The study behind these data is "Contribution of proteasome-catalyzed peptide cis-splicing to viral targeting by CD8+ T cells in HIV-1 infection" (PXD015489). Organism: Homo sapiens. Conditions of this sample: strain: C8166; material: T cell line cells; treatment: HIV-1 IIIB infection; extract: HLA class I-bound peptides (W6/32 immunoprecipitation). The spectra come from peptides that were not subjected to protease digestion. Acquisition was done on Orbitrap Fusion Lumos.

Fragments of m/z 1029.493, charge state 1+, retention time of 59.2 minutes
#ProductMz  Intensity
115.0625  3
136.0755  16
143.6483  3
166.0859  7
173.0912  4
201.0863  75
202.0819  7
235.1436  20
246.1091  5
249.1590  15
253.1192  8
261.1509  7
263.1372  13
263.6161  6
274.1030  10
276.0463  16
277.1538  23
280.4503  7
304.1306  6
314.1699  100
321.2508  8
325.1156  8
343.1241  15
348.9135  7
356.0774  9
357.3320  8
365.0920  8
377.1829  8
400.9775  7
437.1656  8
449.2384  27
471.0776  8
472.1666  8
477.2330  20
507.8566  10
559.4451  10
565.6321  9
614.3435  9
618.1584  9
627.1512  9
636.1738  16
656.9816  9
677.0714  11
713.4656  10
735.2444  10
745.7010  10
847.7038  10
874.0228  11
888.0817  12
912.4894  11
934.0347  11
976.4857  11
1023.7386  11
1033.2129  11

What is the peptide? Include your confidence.
AEIYVNSSF - almost certain, 98%

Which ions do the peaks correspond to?
y1 at 166.0859, y2 at 253.1192, b2 at 201.0863, b3 at 314.1699, b4 at 477.2330, y4-NH3 at 437.1656, a2 at 173.0912, a4 at 449.2384, internal-YVN at 377.1829, imm Y at 136.0755